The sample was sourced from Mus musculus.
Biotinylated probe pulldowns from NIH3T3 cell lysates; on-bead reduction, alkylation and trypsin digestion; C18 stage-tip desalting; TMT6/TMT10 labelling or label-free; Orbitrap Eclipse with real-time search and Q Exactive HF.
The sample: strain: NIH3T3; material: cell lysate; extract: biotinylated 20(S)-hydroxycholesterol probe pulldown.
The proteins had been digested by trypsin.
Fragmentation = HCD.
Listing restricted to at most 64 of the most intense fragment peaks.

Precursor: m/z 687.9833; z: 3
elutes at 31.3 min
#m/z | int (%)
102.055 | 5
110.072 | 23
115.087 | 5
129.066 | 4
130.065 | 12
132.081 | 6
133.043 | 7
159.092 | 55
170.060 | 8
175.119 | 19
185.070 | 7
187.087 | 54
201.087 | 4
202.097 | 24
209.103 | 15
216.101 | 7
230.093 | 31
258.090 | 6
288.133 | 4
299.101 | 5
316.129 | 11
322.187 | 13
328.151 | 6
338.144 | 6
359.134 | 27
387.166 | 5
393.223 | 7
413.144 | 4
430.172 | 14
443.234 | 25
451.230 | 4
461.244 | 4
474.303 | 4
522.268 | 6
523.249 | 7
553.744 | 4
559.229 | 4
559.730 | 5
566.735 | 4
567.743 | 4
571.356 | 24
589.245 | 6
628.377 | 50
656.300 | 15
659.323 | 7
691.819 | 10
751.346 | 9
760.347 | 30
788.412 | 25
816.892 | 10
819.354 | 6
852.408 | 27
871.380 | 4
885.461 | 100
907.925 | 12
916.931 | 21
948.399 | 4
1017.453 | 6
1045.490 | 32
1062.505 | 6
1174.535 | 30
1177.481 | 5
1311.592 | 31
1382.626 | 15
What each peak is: 102.055: Imm-E, 110.072: Imm-H, 133.043: Imm-C(cam), 159.092: Imm-W, 175.119: y1, 201.087: internal EA, 202.097: a1, 209.103: internal HA, 230.093: b1, 258.090: internal C(+57.02)P, 322.187: internal ALH, 338.144: internal AHE, 359.134: b2, 393.223: internal ALHA, 430.172: b3, 443.234: y8²⁺, 451.230: internal EALH, 474.303: y4, 523.249: y9²⁺, 571.356: y5, 589.245: b9²⁺, 628.377: y6, 656.300: y11²⁺, 691.819: y12²⁺, 751.346: b6, 760.347: y13²⁺, 788.412: y7, 816.892: y14²⁺, 852.408: y15²⁺, 885.461: y8, 907.925: y16-H2O²⁺, 916.931: y16²⁺, 1017.453: b8, 1045.490: y9, 1174.535: y10, 1177.481: b9, 1311.592: y11, 1382.626: y12
Best hit: (+43.01)-WEALHAHEC(+57.02)PC(+57.02)GPSLVR
Posterior probability: 0.85
Modified residues: carbamylation on the N-terminus, carbamidomethylation on C9 and carbamidomethylation on C11; Calculated mass: 2060.9309 Da; Intensity explained: 79%; Backbone bonds with an ion: 14 of 16; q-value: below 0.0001; Organism: Mus musculus; Precursor neutral mass: 2060.928 Da; Residues the ladder does not order: S14-V16